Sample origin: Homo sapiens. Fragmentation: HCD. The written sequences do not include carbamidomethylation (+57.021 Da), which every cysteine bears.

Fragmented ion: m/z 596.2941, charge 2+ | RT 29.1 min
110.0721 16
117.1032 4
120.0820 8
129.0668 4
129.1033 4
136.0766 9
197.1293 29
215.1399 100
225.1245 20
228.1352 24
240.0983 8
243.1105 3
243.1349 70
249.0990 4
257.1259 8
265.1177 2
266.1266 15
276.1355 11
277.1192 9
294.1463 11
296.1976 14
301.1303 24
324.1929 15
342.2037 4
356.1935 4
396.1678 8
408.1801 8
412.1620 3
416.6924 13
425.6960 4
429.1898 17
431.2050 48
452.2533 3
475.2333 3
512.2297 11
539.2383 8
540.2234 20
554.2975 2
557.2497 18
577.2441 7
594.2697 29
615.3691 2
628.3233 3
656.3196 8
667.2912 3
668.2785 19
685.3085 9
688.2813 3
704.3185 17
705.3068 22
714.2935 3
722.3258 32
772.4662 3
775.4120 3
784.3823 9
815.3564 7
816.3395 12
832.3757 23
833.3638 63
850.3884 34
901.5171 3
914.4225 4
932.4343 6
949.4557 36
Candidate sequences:
1) ELVQQYHQF [0.99]
Monoisotopic mass: 1190.5720 Da
Mass error: +1.4 ppm
Protein match: BRISC and BRCA1-A complex member 2 (BABAM2, Q9NXR7)
Taxon: Homo sapiens
Measured neutral mass: 1190.574 Da
Annotation:
H immonium: 110.07
F immonium: 120.08
Y immonium: 136.08
a2: 215.14
b2-H2O: 225.12
VQ internal: 228.14
b2: 243.13
QQ internal: 257.13
HQ internal: 266.13
y2-H2O: 276.14
y2-NH3: 277.12
y2: 294.15
YH internal: 301.13
b3-H2O: 324.19
b3: 342.20
VQQ internal: 356.19
y6^2: 425.70
QYH internal: 429.19
y3: 431.21
b4-H2O: 452.25
y7^2: 475.23
QQYH internal: 557.25
y4-NH3: 577.24
y4: 594.27
y5-NH3: 705.31
y5: 722.33
y6-NH3: 833.36
y6: 850.39
y7-NH3: 932.43
y7: 949.46